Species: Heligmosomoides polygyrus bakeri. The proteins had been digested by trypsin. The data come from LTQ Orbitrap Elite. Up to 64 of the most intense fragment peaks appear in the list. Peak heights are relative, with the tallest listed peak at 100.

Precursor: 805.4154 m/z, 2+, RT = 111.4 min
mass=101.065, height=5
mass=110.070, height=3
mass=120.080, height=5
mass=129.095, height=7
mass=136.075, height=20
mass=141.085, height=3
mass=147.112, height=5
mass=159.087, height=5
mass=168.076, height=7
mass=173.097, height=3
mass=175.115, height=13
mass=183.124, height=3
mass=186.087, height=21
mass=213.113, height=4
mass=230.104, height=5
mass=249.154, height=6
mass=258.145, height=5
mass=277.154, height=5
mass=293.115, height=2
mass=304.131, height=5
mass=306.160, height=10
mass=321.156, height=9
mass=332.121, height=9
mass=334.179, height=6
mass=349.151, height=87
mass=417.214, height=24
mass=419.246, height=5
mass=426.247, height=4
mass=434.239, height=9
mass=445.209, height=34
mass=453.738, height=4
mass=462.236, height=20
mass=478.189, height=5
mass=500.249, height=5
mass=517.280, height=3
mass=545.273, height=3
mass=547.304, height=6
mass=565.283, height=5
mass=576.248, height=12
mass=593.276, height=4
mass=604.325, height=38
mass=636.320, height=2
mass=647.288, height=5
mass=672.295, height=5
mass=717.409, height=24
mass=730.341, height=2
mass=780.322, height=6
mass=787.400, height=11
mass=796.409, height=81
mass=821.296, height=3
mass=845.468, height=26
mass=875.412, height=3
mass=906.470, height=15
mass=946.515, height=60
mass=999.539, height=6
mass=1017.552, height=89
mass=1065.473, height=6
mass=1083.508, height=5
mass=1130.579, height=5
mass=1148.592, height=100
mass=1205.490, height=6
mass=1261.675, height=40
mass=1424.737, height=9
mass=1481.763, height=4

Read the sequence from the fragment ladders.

Given a precursor m/z of 805.4154 and a charge of 2+, the neutral mass equals 1608.816 Da.

Reading the y ions from the C-terminus, with water plus a proton (19.018) as the start:
y2 306.160: +287.142 = a mass that would fit M + R, or T + W
y3 419.246: +113.086 = L/I
y4 547.304: +128.058 = Q
y5 604.325: +57.021 = G
y6 717.409: +113.084 = L/I
y7 845.468: +128.059 = Q
y8 946.515: +101.047 = T
y9 1017.552: +71.037 = A
y10 1148.592: +131.040 = M
y11 1261.675: +113.083 = L/I
y12 1424.737: +163.062 = Y
y13 1481.763: +57.026 = G
The gap from the last y ion to the whole peptide (MH+) is 128.06, which corresponds to Q

b series, read from the N-terminus, starting from a proton (1.007):
b2 186.087: +185.080 = a mass that would fit A + N, or G + Q
b3 349.151: +163.064 = Y
b4 462.236: +113.085 = L/I
b5 593.276: +131.040 = M

These singly charged ions give only part of the sequence: QGYLMATQLGQL[287.142]. L stands for leucine or isoleucine, which have the same mass.

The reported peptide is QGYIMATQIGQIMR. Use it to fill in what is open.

MR accounts for the 287.142 gap (calc. 287.142).
Whole peptide: calculated 1608.812 Da, measured 1608.816.

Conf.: near certain
Fragment annotation:
* 306.160 = y2
* 419.246 = y3
* 547.304 = y4
* 604.325 = y5
* 717.409 = y6
* 845.468 = y7
* 946.515 = y8
* 1017.552 = y9
* 1148.592 = y10
* 1261.675 = y11
* 1424.737 = y12
* 1481.763 = y13
* 186.087 = b2
* 349.151 = b3
* 462.236 = b4
* 593.276 = b5
* 999.539 = y9-H2O
* 1130.579 = y10-H2O
* 168.076 = b2-H2O
* 332.121 = b3-NH3
* 445.209 = b4-NH3
* 576.248 = b5-NH3
* 647.288 = b6-NH3
* 875.412 = b8-H2O
* 321.156 = a3
* 434.239 = a4
* 565.283 = a5
* 796.409 = precursor-H2O 2+
* 277.154 = YI internal
* 304.131 = MAT internal
* 334.179 = GYI internal
* 417.214 = IMAT internal
* 136.075 = imm. Y